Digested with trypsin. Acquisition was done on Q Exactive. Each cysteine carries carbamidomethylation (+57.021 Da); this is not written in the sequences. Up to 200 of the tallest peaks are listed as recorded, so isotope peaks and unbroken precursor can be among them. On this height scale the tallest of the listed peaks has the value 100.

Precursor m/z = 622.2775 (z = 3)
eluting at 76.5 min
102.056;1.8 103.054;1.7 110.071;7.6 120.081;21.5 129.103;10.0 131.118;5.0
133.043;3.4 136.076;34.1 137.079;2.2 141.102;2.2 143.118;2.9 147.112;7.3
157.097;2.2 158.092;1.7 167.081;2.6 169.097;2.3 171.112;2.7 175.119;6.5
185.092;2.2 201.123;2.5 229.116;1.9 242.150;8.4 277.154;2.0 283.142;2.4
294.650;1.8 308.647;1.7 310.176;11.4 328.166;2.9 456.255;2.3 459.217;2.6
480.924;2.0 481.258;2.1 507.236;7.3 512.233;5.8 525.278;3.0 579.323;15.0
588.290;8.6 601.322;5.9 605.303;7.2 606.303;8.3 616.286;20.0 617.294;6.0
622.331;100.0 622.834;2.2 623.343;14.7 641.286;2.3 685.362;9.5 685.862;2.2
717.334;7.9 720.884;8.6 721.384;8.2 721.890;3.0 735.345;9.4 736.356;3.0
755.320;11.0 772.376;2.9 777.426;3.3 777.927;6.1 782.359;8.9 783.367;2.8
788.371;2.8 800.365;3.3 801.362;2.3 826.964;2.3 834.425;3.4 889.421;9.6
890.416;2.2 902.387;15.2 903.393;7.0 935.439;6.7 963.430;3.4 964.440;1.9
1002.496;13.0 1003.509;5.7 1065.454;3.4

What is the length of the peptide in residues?
Number of residues: 15.

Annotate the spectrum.
102.056	immonium E
120.081	immonium F
129.103	y1-H2O
133.043	immonium C(cam)
136.076	immonium Y
137.079	immonium Y M+1
147.112	y1
157.097	PS-CO internal
167.081	PS-H2O internal
185.092	PS internal
308.647	b5^2+
310.176	y2
456.255	b4
512.233	y4
588.290	a5
616.286	b5
617.294	b5 M+1
755.320	y6
772.376	a7
782.359	b7-H2O
783.367	b7-H2O M+1
800.365	b7
801.362	b7 M+1
902.387	y7
903.393	y7 M+1
935.439	a8
963.430	b8
964.440	b8 M+1
1065.454	y8

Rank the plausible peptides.
- LREGCPSYFNESDYK (high)

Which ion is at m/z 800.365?
m/z 800.365 corresponds to b7, i.e. the first 7 residues (LREGCPS), charge 1+.

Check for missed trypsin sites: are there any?
1, on the C-terminal side of R2.